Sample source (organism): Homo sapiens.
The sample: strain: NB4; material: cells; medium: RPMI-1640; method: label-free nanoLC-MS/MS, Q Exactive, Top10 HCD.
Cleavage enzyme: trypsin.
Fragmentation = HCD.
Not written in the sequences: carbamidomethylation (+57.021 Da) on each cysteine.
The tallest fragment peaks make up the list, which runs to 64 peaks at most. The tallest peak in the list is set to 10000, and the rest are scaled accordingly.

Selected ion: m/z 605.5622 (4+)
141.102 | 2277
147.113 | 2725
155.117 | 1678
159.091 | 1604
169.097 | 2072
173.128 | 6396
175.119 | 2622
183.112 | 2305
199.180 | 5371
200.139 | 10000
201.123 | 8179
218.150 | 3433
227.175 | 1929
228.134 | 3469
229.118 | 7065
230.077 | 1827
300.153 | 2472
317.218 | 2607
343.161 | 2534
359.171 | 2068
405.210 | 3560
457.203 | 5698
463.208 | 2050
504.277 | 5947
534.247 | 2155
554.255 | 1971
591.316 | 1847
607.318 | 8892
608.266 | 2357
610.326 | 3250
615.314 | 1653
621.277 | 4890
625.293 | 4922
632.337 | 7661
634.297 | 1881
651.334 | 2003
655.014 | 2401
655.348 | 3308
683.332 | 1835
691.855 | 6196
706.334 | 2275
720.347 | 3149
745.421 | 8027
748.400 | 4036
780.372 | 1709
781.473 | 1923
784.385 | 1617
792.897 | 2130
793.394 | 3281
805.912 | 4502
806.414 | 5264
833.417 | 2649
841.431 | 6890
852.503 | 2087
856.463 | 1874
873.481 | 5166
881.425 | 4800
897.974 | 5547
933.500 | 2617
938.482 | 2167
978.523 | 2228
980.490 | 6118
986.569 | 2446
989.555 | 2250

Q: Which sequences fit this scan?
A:
#1 NIDNPALADIYTEHAHQ[+0.9840]VVVAK [0.99]

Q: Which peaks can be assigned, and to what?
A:
y1: 147.11
a2: 200.14
y2-NH3: 201.12
y2: 218.15
b2: 228.13
internal LAD: 300.15
y3: 317.22
b3: 343.16
b4: 457.20
b5: 554.26
b6-NH3: 608.27
y11++: 610.33
b6: 625.29
y18+++: 655.01
y18+++ isotope: 655.35
y12++: 691.86
y13++: 748.40
y14++: 805.91
y14++ isotope: 806.41
y15++: 841.43
y8: 852.50
y16++: 897.97
y17++: 933.50
y9: 989.56
Looks chimeric with: LIEGLSHEVIVSAACGR (3+), giving y1 175.12, b2 227.18, y4 463.21, y5 534.25, y6 621.28, y7 720.35, b9 978.52